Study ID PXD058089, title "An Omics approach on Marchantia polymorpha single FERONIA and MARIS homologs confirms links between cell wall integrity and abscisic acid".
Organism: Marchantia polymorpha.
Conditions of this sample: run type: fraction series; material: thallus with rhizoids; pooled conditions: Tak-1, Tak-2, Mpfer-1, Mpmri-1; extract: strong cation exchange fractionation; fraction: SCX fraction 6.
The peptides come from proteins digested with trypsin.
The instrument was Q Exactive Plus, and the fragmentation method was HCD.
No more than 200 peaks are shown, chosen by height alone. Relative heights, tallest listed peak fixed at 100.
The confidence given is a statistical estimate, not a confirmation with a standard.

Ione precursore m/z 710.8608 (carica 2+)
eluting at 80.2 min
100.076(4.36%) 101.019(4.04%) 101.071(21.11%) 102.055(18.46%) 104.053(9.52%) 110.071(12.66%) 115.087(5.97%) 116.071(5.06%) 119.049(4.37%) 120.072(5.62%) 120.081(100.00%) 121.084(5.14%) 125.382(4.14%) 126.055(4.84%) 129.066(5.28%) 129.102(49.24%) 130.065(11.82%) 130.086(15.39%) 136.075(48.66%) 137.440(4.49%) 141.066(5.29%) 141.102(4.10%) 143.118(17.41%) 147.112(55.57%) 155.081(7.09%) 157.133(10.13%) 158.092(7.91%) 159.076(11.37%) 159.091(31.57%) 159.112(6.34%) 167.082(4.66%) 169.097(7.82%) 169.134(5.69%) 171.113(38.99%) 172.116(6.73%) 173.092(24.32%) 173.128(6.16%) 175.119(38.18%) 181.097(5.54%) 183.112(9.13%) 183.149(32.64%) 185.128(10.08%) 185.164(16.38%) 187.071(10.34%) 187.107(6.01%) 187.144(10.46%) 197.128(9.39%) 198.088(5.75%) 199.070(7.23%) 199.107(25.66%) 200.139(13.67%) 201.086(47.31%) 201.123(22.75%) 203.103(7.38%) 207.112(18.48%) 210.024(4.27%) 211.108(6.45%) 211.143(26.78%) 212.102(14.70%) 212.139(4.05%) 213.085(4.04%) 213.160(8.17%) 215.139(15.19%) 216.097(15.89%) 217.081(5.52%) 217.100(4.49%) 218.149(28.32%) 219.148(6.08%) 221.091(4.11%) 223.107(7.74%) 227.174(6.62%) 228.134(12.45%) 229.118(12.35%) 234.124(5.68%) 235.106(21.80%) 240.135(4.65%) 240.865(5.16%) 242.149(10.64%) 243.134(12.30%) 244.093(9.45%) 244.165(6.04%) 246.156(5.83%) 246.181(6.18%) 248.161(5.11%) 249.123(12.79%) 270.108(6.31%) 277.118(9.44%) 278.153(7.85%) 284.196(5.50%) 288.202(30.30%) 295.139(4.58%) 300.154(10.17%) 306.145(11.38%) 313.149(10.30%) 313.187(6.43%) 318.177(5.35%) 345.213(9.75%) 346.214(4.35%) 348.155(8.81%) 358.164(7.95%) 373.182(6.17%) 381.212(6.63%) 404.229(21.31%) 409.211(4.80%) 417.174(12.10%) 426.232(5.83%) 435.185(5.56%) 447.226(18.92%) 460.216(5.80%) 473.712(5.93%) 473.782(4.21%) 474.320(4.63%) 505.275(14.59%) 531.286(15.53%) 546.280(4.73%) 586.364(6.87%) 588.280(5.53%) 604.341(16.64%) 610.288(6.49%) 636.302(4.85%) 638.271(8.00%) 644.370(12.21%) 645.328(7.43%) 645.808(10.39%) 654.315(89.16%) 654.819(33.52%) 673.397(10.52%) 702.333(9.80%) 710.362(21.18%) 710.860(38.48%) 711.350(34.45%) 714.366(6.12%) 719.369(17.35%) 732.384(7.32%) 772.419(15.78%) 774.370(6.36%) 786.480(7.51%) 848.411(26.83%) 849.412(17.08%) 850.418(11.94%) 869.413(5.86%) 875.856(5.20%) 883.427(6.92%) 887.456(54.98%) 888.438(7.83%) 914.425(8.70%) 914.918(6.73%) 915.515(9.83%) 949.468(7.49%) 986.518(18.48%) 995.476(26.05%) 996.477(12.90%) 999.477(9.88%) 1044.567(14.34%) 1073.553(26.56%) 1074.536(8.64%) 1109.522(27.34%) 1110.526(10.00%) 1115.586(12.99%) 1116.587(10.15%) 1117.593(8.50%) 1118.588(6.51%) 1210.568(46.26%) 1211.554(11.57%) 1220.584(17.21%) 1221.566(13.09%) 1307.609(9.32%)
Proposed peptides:
- LPTNFEDVTWAK [99%]
PTMs: none; Formula: C66H97N15O20; Precursor mass error: +2.5 ppm; Explained intensity: 38%; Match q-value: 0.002
Assignments: imm(F) at 120.081, y11++ at 654.315, y1 at 147.112, y1-H2O at 129.102, y10 at 1210.568, precursor++ at 710.860, y11++ isotope at 654.819, a2 at 183.149, imm(W) at 159.091, y2 at 218.149, y9 at 1109.522, y7 at 848.411, b2 at 211.143, y8 at 995.476, y2-NH3 at 201.123, y3 at 404.229, imm(E) at 102.055, y6 at 719.369, y7 isotope at 849.412, y5 at 604.341, y1-NH3 at 130.086, y4 at 505.275, y2-H2O at 200.139, y8 isotope at 996.477, y7 2nd isotope at 850.418, y11-NH3++ at 645.808, internal PTN at 313.149, y9 isotope at 1110.526, b9-H2O at 999.477, y11 at 1307.609, b4 at 426.232, internal PTNF at 460.216, a3 at 284.196, imm(F) isotope at 121.084, b4-NH3 at 409.211, internal PTN-H2O at 295.139
Looks chimeric with: SFAAEEISAQVLR/2 at m/z 710.88, with y1 at 175.119, b2 at 235.106, y2 at 288.202, b3 at 306.145, y5 at 586.364, y6 at 673.397, y7 at 786.480, y8 at 915.515, y9 at 1044.567